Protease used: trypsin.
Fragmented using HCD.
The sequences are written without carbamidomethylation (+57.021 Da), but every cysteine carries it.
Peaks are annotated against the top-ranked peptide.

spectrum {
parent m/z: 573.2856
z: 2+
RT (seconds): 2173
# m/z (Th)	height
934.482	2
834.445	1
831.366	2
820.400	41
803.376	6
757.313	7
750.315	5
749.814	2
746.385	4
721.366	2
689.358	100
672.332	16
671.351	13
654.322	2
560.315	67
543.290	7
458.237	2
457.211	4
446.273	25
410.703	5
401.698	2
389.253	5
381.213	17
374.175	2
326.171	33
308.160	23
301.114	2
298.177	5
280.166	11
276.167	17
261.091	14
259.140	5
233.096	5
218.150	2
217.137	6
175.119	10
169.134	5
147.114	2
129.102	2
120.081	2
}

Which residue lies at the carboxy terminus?
R = arginine.

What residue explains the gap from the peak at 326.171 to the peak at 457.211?
The spacing comes out at 131.040. That corresponds to methionine (M), residue mass 131.040.

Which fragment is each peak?
y(1) 175.119; int ME-CO 233.096; y(2)-NH3 259.140; int ME 261.091; y(2) 276.167; a(3) 298.177; int ENG 301.114; b(3)-H2O 308.160; b(3) 326.171; int LME 374.175; y(3) 389.253; y(7)-H2O++ 401.698; y(7)++ 410.703; y(4) 446.273; b(4) 457.211; y(8)-H2O++ 458.237; y(5)-NH3 543.290; y(5) 560.315; y(6)-H2O 671.351; y(6)-NH3 672.332; y(6) 689.358; b(7) 757.313; y(7)-NH3 803.376; y(7) 820.400

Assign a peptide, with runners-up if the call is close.
[-17.0265]-QTLMENGITR [99%]

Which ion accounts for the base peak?
mz=689.358; ion=y(6); description=the last 6 residues (ENGITR), charge 1+

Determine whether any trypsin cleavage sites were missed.
None were missed.

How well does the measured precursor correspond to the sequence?
Error +1.7 ppm vs. calculated m/z 573.2846.